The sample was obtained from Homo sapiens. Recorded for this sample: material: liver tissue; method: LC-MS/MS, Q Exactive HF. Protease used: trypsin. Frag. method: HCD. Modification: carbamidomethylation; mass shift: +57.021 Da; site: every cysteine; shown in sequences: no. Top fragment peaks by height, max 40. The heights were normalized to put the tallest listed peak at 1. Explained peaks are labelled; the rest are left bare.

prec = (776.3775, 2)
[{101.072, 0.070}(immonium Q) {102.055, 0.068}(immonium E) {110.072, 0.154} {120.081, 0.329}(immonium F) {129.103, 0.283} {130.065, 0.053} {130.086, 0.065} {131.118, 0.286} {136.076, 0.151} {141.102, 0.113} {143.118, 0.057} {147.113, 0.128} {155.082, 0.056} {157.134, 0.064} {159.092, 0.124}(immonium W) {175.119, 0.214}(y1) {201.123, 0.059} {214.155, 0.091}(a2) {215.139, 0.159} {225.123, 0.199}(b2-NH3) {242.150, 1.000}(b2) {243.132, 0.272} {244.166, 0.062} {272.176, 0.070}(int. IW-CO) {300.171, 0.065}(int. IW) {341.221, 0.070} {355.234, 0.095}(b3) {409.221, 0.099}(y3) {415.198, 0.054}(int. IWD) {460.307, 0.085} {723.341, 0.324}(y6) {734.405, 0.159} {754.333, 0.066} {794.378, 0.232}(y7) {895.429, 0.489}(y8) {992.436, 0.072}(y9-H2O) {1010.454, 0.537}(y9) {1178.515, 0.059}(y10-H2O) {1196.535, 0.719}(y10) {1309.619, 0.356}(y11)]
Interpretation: LQIWDTAGQESFR selected as M+1
Reliability: 0.90
Chemical formula: C69H103N19O22; Matched intensity: 69%; Bonds covered: 8 of 12; Measured neutral mass: 1550.740 Da (M+1 peak); Order taken from the database: L1-Q2, G8-E10, S11-F12